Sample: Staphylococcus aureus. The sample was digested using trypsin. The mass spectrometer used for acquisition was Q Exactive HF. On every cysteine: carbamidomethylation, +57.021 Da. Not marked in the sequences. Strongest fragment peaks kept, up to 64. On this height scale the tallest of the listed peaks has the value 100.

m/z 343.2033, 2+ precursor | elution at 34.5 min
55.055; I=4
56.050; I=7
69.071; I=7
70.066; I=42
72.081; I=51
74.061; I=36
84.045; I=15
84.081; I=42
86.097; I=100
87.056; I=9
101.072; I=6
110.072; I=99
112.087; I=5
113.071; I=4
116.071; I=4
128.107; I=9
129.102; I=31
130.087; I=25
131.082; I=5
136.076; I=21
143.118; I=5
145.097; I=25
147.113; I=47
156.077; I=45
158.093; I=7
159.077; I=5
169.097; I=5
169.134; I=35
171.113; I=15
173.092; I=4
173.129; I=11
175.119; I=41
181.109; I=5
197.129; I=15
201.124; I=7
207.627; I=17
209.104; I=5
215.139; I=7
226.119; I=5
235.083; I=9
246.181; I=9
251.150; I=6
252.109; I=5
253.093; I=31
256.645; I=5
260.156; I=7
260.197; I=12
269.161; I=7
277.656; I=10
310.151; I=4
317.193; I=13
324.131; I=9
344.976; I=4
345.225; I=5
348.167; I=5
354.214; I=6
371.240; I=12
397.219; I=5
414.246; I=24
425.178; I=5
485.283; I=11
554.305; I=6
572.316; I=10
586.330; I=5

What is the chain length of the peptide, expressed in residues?
The peptide has 7 residues.

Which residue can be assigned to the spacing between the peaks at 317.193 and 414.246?
The gap is 97.053, which matches proline (P), residue mass 97.053.

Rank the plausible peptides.
IGTPAAR
Estimated probability: 99%

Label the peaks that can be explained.
175.12	y1 +R
317.19	y3 +AA
414.25	y4 +P
207.63	y4++
572.32	y6 +GT
171.11	b2 +IG
158.09	y1-NH3
397.22	y4-NH3
554.31	y6-H2O
277.66	y6-H2O++
143.12	a2
70.07	immonium P
74.06	immonium T
86.10	immonium L/I
112.09	immonium R-NH3

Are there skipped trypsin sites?
No, none.

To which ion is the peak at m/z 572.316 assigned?
At m/z 572.316: y6, corresponding to the last 6 residues (GTPAAR), charge 1+.

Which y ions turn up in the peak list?
y1, y3, y4 and y6.

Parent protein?
Threonylcarbamoyladenosine tRNA methylthiotransferase MtaB (M1K003_1328, A0A9P2YZ13), residues 335 to 341 (shared; other genes: 2).